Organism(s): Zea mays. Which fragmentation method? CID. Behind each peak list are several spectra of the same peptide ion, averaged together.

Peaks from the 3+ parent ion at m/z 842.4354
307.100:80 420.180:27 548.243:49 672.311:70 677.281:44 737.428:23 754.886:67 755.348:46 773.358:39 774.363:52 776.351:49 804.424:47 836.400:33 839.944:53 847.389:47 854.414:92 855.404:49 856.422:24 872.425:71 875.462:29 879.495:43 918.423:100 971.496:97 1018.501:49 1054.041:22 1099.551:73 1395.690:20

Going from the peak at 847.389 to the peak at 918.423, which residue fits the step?
Here the gap is 71.034, a match for alanine (A) with its residue mass of 71.037.

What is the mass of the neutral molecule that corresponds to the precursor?
2524.284 Da, found by subtracting 1.00728 from the m/z and multiplying the difference by 3.

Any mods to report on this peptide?
Yes, as follows: carbamidomethylation on C23.

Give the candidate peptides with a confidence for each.
AATLEDATVVQPAQIVAAVEQIC[+57.0215]Q - confident

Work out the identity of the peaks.
307.100 y2, 420.180 y3, 548.243 y4, 672.311 b7, 677.281 y5, 755.348 b8-H2O, 773.358 b8, 776.351 y6, 847.389 y7, 854.414 b9-H2O, 855.404 b9-H2O iso1, 872.425 b9, 918.423 y8, 971.496 b10, 1099.551 b11, 1395.690 b14